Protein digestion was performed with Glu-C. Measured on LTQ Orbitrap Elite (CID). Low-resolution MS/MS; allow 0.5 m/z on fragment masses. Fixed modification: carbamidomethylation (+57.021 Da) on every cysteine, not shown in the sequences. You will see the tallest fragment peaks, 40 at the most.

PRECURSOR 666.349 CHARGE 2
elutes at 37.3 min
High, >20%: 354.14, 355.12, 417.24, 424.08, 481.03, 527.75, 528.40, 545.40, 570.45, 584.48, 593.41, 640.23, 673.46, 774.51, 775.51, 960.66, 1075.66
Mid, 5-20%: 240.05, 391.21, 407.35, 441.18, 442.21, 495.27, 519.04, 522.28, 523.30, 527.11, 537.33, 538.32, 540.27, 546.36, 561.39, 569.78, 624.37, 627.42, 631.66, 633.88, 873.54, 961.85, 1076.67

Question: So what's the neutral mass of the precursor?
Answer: 1330.683 Da = 2 × (m/z − 1.00728).

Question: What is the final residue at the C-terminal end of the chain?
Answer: Residue: glutamate (E).

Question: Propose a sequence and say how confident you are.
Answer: QQDSVTKQRIE (confidence 0.99)

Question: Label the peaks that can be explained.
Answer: {"b3-H2O": 354.14, "y3": 417.24, "b4-H2O": 441.18, "b4-NH3": 442.21, "y8^2": 481.03, "y9^2": 538.32, "b5-H2O": 540.27, "y4": 545.40, "y4 13C": 546.36, "y5": 673.46, "y6": 774.51, "y6 13C": 775.51, "y7": 873.54, "y8": 960.66, "y8 13C": 961.85, "y9": 1075.66, "y9 13C": 1076.67}